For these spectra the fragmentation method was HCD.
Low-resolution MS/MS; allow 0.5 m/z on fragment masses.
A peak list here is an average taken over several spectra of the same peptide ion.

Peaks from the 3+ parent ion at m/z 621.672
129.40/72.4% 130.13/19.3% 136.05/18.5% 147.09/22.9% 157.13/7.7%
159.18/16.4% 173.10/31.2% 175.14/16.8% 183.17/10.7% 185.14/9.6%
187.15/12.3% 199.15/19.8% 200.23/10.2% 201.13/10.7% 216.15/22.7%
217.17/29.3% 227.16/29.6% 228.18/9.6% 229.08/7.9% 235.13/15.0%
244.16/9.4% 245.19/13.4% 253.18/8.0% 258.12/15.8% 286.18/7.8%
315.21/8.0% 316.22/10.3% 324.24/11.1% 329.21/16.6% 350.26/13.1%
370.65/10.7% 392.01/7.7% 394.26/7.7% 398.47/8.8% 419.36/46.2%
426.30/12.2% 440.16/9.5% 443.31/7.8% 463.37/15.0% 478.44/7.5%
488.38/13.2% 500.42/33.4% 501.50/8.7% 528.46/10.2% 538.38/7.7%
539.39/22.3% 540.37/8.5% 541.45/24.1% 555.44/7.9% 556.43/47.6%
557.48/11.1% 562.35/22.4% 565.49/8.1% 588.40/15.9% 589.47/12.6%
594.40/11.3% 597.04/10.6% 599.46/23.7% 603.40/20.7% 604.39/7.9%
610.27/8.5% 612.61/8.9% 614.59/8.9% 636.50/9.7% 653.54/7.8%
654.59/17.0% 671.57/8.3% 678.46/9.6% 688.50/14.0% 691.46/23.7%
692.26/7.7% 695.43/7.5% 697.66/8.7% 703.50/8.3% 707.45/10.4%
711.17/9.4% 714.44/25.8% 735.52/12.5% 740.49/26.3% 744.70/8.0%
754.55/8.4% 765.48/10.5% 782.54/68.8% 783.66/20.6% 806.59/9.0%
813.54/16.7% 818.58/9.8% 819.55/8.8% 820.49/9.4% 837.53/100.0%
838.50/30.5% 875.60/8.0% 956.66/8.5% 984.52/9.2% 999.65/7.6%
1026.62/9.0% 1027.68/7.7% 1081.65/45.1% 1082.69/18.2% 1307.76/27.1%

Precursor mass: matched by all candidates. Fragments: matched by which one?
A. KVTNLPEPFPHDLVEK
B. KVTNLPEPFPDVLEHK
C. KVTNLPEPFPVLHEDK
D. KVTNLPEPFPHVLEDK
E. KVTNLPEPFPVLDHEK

Candidate A, KVTNLPEPFPHDLVEK.

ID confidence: firm, 99%
Peak labels: 147.09 is y_1; 488.38 is y_4; 603.40 is y_5; 740.49 is y_6; 837.53 is y_7; 419.36 is y_7^2; 984.52 is y_8; 1081.65 is y_9; 541.45 is y_9^2; 1307.76 is y_11; 654.59 is y_11^2; 711.17 is y_12^2; 818.58 is y_14^2; 443.31 is b_4; 556.43 is b_5; 653.54 is b_6; 782.54 is b_7; 392.01 is b_7^2; 1026.62 is b_9; 562.35 is b_10^2; 688.50 is b_12^2; 130.13 is y_1-NH3; 820.49 is y_7-NH3; 426.30 is b_4-NH3; 538.38 is b_5-H2O; 539.39 is b_5-NH3; 765.48 is b_7-NH3; 528.46 is a_5; 754.55 is a_7; 329.21 is b_3 or y_8^3; 540.37 is b_5-NH3 13C; 557.48 is b_5 13C; 604.39 is y_5 13C; 783.66 is b_7 13C; 838.50 is y_7 13C; 1082.69 is y_9 13C